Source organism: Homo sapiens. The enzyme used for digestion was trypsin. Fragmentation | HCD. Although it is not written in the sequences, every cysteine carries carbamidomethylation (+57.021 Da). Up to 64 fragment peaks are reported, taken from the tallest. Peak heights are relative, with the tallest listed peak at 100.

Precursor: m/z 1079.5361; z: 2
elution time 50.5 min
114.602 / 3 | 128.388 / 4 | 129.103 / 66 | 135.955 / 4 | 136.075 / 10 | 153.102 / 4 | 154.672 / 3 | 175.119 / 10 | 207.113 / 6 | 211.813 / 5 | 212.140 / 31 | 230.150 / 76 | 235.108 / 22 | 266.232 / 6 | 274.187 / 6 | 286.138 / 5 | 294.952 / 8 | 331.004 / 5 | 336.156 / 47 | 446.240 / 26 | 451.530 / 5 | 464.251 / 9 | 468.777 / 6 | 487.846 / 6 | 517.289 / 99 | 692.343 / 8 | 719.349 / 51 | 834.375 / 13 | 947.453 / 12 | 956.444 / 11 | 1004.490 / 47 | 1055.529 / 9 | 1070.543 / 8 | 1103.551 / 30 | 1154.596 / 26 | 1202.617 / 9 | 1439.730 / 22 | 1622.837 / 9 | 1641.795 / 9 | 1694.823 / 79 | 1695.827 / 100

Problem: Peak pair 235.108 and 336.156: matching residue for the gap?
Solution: Between the peaks lies a gap of 101.048, matching threonine (T), for which the residue mass is 101.048.

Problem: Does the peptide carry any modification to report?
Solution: No, nothing to report.

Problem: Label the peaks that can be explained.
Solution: imm. Y at 136.075; y_1 at 175.119; a_2 at 207.113; int. TK-H2O at 212.140; int. TK at 230.150; b_2 at 235.108; y_2 at 274.187; int. GID at 286.138; b_3 at 336.156; b_4-H2O at 446.240; b_4 at 464.251; y_4 at 517.289; b_6 at 692.343; y_6 at 719.349; y_7 at 834.375; y_8 at 947.453; b_8 at 956.444; y_9 at 1004.490; b_9 at 1055.529; prec-H2O^2 at 1070.543; y_10 at 1103.551; b_10 at 1154.596; y_11 at 1202.617; b_13 at 1439.730; b_15 at 1641.795; y_15 at 1694.823; y_15 13C at 1695.827

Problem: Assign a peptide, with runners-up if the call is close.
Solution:
#1 YATKPMTYVVGIDSDGWVR | almost certain, 99%